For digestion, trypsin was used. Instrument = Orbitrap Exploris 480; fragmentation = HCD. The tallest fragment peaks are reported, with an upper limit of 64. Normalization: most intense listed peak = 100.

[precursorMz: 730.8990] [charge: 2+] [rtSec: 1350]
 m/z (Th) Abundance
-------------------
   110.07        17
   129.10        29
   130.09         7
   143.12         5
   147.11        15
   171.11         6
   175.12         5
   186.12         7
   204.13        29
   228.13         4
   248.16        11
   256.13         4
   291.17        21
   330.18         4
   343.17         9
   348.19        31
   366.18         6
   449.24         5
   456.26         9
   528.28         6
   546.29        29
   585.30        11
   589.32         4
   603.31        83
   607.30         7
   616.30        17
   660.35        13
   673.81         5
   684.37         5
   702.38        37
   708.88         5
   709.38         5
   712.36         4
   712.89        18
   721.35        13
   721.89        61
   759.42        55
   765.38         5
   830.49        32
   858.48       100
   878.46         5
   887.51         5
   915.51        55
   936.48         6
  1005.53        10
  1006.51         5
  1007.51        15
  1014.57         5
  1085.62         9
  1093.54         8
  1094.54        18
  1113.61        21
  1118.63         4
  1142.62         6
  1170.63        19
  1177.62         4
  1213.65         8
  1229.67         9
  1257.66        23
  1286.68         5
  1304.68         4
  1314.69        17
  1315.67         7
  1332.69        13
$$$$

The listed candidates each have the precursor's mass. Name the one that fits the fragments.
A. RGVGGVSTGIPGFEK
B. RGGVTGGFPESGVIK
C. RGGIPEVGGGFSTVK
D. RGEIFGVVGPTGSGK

Which one? D, RGEIFGVVGPTGSGK.

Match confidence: 95%
Ion assignments: {"129.10": "y1-H2O", "130.09": "y1-NH3", "147.11": "y1", "186.12": "y2-H2O", "204.13": "y2", "256.13": "internal-GPT", "291.17": "y3", "330.18": "y4-H2O", "343.17": "b3", "348.19": "y4", "449.24": "y5", "456.26": "b4", "528.28": "y6-H2O", "546.29": "y6", "585.30": "y7-H2O", "603.31": "y7", "660.35": "b6", "684.37": "y8-H2O", "702.38": "y8", "721.89": "p-H2O 2+", "759.42": "b7", "830.49": "a8", "858.48": "b8", "887.51": "a9", "915.51": "b9", "1005.53": "y11", "1085.62": "a11", "1113.61": "b11", "1118.63": "y12", "1170.63": "b12", "1229.67": "a13", "1257.66": "b13", "1286.68": "y14-H2O", "1304.68": "y14", "1314.69": "b14"}